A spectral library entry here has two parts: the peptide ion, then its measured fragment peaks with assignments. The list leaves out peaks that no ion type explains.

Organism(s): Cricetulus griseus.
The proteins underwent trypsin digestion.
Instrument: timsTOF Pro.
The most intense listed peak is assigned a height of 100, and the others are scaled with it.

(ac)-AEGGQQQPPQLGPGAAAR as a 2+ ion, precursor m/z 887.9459
[101.072,3] immonium Q; [155.082,3] int GP
[175.120,4] y(1); [186.089,7] int GQ
[229.131,1] y(2)-NH3; [243.102,4] b(2)
[300.120,3] b(3); [317.190,2] y(3)
[357.139,3] b(4); [436.258,3] int PPQL
[467.195,1] b(5)-H2O; [469.266,1] y(10) 2+
[485.199,3] b(5); [493.273,2] int PPQLG
[542.302,4] y(6); [599.324,14] y(7)
[613.257,7] b(6); [712.407,6] y(8)
[723.295,1] b(7)-H2O; [741.312,7] b(7)
[823.443,3] y(9)-NH3; [840.467,3] y(9)
[937.523,8] y(10); [1017.550,2] y(11)-NH3
[1034.574,100] y(11); [1162.640,5] y(12)
Probability: 0.99